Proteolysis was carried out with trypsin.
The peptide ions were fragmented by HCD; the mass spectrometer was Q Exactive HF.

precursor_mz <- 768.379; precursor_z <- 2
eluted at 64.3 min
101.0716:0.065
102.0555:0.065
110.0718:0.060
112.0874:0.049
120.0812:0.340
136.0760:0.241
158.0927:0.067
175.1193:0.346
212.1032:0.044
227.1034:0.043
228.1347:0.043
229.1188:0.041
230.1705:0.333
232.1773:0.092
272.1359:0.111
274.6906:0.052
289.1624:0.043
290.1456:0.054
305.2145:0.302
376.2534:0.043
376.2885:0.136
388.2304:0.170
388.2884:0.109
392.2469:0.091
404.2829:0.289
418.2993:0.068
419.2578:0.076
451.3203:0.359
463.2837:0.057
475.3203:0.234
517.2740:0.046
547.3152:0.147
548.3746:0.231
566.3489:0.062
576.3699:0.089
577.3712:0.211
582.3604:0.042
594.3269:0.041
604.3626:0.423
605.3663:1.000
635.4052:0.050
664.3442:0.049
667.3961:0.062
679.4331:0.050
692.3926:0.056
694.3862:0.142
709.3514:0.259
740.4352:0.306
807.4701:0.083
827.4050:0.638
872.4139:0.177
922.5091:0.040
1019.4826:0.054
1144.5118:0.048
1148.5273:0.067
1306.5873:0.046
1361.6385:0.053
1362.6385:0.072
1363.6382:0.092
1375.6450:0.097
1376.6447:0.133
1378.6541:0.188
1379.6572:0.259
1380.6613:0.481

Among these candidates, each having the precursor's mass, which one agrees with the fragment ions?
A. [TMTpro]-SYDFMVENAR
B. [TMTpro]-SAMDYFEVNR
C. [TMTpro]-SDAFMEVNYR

[TMTpro]-SAMDYFEVNR, listed as B.

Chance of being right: 0.99
Ions assigned: y6 = 827.4050, y1 = 175.1193, Imm-F = 120.0812, whole tag = 305.2145, b4 = 709.3514, Imm-Y = 136.0760, b5 = 872.4139, y3 = 388.2304, y2-NH3 = 272.1359, b9 13C2 = 1363.6382, b1 = 392.2469, b9 13C = 1362.6385, y1-NH3 = 158.0927, b7 = 1148.5273, Imm-E = 102.0555, b2 = 463.2837, b6 = 1019.4826, b9 = 1361.6385, y5 = 664.3442, Imm-R-NH3 = 112.0874, y9 = 1144.5118, y4 = 517.2740, y2 = 289.1624, b3 = 594.3269